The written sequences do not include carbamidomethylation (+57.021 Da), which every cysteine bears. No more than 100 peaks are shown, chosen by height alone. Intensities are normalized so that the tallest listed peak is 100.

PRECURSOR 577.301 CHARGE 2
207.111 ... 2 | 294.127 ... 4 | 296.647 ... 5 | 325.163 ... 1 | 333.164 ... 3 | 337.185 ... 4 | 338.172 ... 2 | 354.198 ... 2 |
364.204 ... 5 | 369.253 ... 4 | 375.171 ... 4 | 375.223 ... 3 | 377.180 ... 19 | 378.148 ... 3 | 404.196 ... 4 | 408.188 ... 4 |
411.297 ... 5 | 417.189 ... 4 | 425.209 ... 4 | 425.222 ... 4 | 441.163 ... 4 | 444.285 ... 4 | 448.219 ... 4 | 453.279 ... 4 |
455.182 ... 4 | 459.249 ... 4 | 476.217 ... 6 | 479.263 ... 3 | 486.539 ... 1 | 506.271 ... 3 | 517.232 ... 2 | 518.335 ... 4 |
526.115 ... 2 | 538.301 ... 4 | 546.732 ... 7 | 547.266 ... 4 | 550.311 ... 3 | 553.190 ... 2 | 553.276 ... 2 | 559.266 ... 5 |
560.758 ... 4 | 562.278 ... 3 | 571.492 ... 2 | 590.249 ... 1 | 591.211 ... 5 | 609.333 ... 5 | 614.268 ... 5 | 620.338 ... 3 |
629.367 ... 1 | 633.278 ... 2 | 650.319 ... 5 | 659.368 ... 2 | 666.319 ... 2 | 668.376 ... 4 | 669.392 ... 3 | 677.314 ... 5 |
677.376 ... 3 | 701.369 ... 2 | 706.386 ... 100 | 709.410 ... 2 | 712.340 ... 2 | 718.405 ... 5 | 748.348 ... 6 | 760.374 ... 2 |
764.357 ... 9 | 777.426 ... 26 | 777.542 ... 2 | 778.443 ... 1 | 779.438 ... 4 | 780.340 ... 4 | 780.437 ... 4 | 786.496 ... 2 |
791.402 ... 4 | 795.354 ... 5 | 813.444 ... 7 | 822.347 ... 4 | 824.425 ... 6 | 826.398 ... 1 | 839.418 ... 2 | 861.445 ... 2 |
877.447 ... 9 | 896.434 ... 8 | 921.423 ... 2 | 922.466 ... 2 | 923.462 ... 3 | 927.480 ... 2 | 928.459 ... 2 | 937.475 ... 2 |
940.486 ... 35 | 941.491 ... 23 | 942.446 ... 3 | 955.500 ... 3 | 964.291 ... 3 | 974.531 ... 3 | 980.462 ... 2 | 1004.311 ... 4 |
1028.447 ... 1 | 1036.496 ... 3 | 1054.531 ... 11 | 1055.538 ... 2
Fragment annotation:
377.180	b3+
408.188	y3-NH3+
425.209	y3+
448.219	b4+
538.301	y4+
609.333	y5+
706.386	y6+
777.426	y7+
922.466	y8-H2O+
923.462	y8-NH3+
940.486	y8+
941.491	y8+ 13C
1054.531	y9+
1055.538	y9+ 13C
First choice: VNYAPAISYR [99%]
Modifications: none
Formula: C53H80N14O15
Intensity explained: 45%
Bond coverage: 7 of 9
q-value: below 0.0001
Order not fixed by the main ion series: S8-R10

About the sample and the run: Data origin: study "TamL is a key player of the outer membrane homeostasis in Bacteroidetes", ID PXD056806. Species sampled: Flavobacterium johnsoniae. Sample details: medium: CYE medium. Protease: trypsin. The instrument in this experiment was timsTOF Pro.